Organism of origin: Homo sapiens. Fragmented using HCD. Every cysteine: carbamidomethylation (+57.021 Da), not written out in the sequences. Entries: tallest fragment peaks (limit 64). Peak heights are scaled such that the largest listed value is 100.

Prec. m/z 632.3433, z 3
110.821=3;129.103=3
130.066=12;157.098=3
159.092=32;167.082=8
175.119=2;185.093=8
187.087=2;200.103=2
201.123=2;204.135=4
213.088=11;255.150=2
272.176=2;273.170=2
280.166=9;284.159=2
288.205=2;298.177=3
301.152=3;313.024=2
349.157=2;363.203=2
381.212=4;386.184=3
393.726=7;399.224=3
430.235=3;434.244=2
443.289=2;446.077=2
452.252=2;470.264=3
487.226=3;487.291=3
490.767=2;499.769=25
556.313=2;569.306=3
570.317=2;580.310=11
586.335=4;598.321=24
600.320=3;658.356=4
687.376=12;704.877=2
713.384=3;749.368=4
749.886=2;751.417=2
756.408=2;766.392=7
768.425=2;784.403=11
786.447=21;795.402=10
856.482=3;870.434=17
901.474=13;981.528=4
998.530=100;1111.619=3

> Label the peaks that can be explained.
129.103 -> y1-H2O; 157.098 -> a2; 159.092 -> Imm-W; 167.082 -> b2-H2O; 185.093 -> b2; 200.103 -> internal-AQ; 201.123 -> internal-SL; 204.135 -> y2; 213.088 -> internal-PD; 280.166 -> b3-H2O; 298.177 -> b3; 301.152 -> internal-TAQ; 381.212 -> b4-H2O; 386.184 -> internal-AQW; 393.726 -> y7++; 399.224 -> b4; 430.235 -> y4; 452.252 -> b5-H2O; 470.264 -> b5; 490.767 -> y9-H2O++; 499.769 -> y9++; 556.313 -> y10++; 569.306 -> y5-NH3; 580.310 -> b6-H2O; 586.335 -> y5; 598.321 -> b6; 687.376 -> y6; 704.877 -> y12-NH3++; 713.384 -> y12++; 756.408 -> a7; 766.392 -> b7-H2O; 768.425 -> y7-H2O; 784.403 -> b7; 786.447 -> y7; 901.474 -> y8; 998.530 -> y9; 1111.619 -> y10

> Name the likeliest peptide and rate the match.
PSLTAQWLPDVTRPEGK
How sure: 99%

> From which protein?
Histone-binding protein RBBP4 (RBBP4, Q09028), residues 43 to 59.

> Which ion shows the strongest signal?
m/z: 998.530 | Ion: y9 | Description: the last 9 residues (PDVTRPEGK), charge 1+

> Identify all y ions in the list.
y2, y4, y5, y6, y7, y8, y9, y10 and y12.